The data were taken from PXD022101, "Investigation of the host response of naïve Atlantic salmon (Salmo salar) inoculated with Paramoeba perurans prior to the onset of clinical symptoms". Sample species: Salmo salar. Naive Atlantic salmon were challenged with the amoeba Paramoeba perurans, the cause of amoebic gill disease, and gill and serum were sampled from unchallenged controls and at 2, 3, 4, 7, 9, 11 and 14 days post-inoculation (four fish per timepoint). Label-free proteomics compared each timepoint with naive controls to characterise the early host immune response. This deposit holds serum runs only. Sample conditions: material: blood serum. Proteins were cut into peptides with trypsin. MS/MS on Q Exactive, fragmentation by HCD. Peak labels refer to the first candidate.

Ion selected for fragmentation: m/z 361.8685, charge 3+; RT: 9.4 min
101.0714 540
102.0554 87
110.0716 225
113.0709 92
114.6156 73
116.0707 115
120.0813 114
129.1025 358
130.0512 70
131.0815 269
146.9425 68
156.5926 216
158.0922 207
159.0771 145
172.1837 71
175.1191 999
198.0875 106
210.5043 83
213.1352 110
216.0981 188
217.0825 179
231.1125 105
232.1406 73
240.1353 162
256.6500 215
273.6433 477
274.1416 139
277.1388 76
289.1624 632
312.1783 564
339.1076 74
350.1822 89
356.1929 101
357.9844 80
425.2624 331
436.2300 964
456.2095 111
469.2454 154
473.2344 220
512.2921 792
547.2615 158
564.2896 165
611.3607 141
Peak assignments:
- y1 +R, 175.1191
- y2 +H, 312.1783
- y2^2, 156.5926
- y3 +L, 425.2624
- y3^2, 213.1352
- y4 +S, 512.2921
- y4^2, 256.6500
- y5 +V, 611.3607
- b4, 473.2344
- y1-17, 158.0922
- y8-18^2, 469.2454
- b2-17, 240.1353
- b4-17, 456.2095
- precursor-17^3, 356.1929
- int(QS-18), 198.0875
- int(QS), 216.0981
- int(SE), 217.0825
- Imm-Q, 101.0714
- Imm-E, 102.0554
- Imm-H, 110.0716
Putative peptide: KQSEVSLHR
Certainty: 0.99
PTMs: none
Molecular formula: C45H78N16O15
Mass error: +0.4 ppm
Share of listed intensity explained: 56%
Observed mass: 1082.584 Da